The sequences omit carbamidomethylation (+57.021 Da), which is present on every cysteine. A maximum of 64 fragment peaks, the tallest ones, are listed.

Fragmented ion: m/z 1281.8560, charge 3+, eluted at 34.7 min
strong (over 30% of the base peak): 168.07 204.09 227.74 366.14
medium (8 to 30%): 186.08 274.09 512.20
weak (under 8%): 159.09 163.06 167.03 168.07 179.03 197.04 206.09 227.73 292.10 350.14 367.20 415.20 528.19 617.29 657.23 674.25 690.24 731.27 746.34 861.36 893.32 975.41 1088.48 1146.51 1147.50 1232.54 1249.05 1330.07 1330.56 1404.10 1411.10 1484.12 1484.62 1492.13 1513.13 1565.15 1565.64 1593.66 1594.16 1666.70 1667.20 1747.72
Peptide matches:
#1 LDWLGNCSGLNDESYGYK plus an N-glycan near 1753 Da; its composition is open: 0.90
Peak annotations: W immonium (159.09), HexNAc-2H2O oxonium (168.07), HexNAc-H2O oxonium (186.08), HexNAc oxonium (204.09), HexHexNAc oxonium (366.14), y3 (367.20), b3 (415.20), HexHexNAcFuc oxonium (512.20), Hex2HexNAc oxonium (528.19), y5 (617.29), y6 (746.34), y7 (861.36), y8 (975.41), y9 (1088.48), Y1++ (1147.50), y11 (1232.54), Y2++ (1249.05), Y3++ (1330.07), Y4++ (1411.10), Y5++ (1492.13)

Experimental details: Protease: trypsin. These are HCD spectra.